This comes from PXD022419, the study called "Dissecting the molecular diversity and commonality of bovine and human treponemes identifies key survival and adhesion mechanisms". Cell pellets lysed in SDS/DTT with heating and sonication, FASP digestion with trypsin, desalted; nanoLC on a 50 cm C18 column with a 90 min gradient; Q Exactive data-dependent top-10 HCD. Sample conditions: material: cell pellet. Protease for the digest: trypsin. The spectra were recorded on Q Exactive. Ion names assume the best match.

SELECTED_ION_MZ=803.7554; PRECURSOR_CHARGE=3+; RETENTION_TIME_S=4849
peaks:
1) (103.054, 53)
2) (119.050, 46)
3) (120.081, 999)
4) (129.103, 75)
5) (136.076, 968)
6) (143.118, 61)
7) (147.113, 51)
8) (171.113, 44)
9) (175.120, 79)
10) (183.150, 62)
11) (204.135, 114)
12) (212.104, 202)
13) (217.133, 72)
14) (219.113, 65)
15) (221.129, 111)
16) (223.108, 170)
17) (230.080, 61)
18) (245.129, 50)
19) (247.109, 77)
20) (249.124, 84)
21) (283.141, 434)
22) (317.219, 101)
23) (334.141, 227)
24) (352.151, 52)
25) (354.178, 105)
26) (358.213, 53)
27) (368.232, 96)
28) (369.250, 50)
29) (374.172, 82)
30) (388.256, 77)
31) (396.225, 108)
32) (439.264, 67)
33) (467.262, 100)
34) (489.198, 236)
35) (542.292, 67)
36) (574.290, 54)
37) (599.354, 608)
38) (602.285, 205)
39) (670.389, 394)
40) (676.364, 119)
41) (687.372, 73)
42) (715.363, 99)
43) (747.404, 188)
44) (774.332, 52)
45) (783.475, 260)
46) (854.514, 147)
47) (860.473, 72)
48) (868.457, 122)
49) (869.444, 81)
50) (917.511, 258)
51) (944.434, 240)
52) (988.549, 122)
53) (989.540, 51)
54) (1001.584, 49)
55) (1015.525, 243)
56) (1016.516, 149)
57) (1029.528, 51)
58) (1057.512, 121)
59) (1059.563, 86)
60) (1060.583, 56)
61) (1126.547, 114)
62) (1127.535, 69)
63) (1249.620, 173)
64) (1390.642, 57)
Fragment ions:
| m/z | ion |
|---|---|
| 147.113 | y1 |
| 204.135 | y2 |
| 317.219 | y3 |
| 388.256 | y4 |
| 599.354 | y6 |
| 670.389 | y7 |
| 783.475 | y8 |
| 854.514 | y9 |
| 1001.584 | y10 |
| 358.213 | b3 |
| 602.285 | b5 |
| 715.363 | b6 |
| 944.434 | b9 |
| 1057.512 | b10 |
| 129.103 | y1-H2O |
| 1126.547 | b11-H2O |
| 1390.642 | b13-H2O |
| 183.150 | a2 |
| 574.290 | a5 |
| 687.372 | a6 |
| 1029.528 | a10 |
| 143.118 | IG-CO internal |
| 171.113 | IG internal |
| 212.104 | PN internal |
| 217.133 | PF-CO internal |
| 219.113 | FA internal |
| 221.129 | TF-CO internal |
| 245.129 | PF internal |
| 249.124 | TF internal |
| 283.141 | APN internal |
| 334.141 | SYT-H2O internal |
| 352.151 | SYT internal |
| 354.178 | APNA internal |
| 374.172 | PFE internal |
| 396.225 | IAPN internal |
| 489.198 | PFED internal |
| 120.081 | imm. F |
| 136.076 | imm. Y |
Sequence: LPFEDIGDGISYTFAIAPNALGK
Confidence: 99%
Alternative assignments: nothing close
Formula: C112H169N25O34 | Precursor mass error: +7.5 ppm | Backbone bonds with an ion: 14 of 22 | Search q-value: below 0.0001 | Neutral mass: 2408.244 Da | Stretches of unproven order: L1-F3, E4-D5, G7-G9, S11-T13, P18-N19
Looks chimeric with: KANIDPSAAFYAVAAGIAATESLR (3+), giving y1 175.120, b5 542.292, y6 676.364, y7 747.404, b9 868.457, y9 917.511, y10 988.549, b10 1015.525, b12 1249.620